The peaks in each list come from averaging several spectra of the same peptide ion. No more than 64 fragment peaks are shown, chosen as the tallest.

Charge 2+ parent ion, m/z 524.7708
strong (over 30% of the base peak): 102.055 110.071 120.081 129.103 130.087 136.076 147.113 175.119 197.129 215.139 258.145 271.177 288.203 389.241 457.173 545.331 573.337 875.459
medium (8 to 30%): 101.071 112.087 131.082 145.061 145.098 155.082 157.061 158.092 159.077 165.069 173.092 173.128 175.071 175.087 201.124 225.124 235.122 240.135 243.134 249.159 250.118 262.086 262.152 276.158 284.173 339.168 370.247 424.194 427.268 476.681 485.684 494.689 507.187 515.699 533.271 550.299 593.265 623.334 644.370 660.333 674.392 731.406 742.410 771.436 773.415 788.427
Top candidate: ELNM(+15.99)GVLEK
Confidence in the match: 99%
Modifications: oxidation on M4 | Chemical formula: C44H77N11O16S | Calculated mass: 1047.5270 Da | Bond coverage: 5 of 8 | Protein: Probable phosphoglycerate mutase GpmB (gpmB, P0A7A2) | Position in protein: 82-90 | Organism: Escherichia coli | Residues whose order the peaks leave open: E1-L2, N3-M4, G5-V6
Ion assignments:
| m/z | ion |
|---|---|
| 147.113 | y(1) +K |
| 276.158 | y(2) +E |
| 389.241 | y(3) +L |
| 545.331 | y(5) +GV |
| 243.134 | b(2) +EL |
| 129.103 | y(1)-H2O |
| 130.087 | y(1)-NH3 |
| 258.145 | y(2)-H2O |
| 742.410 | y(7)-CH4SO |
| 225.124 | b(2)-H2O |
| 339.168 | b(3)-H2O |
| 102.055 | a(1) |
| 215.139 | a(2) |

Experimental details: The analysed material came from Escherichia coli. Fragmentation method: HCD.